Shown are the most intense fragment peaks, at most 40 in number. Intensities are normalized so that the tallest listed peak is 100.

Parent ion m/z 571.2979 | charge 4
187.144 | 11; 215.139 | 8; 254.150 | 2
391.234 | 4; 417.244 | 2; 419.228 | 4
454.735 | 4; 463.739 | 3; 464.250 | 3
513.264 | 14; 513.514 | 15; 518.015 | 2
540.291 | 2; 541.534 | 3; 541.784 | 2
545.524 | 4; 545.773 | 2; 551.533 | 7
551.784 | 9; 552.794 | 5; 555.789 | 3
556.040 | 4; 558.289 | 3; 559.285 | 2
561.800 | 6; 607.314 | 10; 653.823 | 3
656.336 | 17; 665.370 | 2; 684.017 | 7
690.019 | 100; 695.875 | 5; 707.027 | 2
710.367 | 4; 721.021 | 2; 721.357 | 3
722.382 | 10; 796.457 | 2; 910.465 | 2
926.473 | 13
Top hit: TLTFDSGGISLKPADKMELMK
Confidence: moderate, 70%
Could also be: other (very low, 30%)
Annotated peaks:
187.144 | 11 <a2>; 215.139 | 8 <b2>; 254.150 | 2 <n/a>
391.234 | 4 <y3>; 417.244 | 2 <n/a>; 419.228 | 4 <n/a>
454.735 | 4 <n/a>; 463.739 | 3 <n/a>; 464.250 | 3 <y12+++>
513.264 | 14 <n/a>; 513.514 | 15 <n/a>; 518.015 | 2 <n/a>
540.291 | 2 <n/a>; 541.534 | 3 <n/a>; 541.784 | 2 <n/a>
545.524 | 4 <n/a>; 545.773 | 2 <n/a>; 551.533 | 7 <n/a>
551.784 | 9 <n/a>; 552.794 | 5 <n/a>; 555.789 | 3 <n/a>
556.040 | 4 <n/a>; 558.289 | 3 <n/a>; 559.285 | 2 <n/a>
561.800 | 6 <n/a>; 607.314 | 10 <y17+++>; 653.823 | 3 <n/a>
656.336 | 17 <y18+++>; 665.370 | 2 <n/a>; 684.017 | 7 <n/a>
690.019 | 100 <y19+++>; 695.875 | 5 <y12++>; 707.027 | 2 <n/a>
710.367 | 4 <n/a>; 721.021 | 2 <n/a>; 721.357 | 3 <n/a>
722.382 | 10 <n/a>; 796.457 | 2 <n/a>; 910.465 | 2 <y17++>
926.473 | 13 <n/a>

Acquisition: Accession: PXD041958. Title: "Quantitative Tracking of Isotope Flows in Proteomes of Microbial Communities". Cleavage enzyme: trypsin. Run on LTQ Orbitrap Velos, fragmented with CID.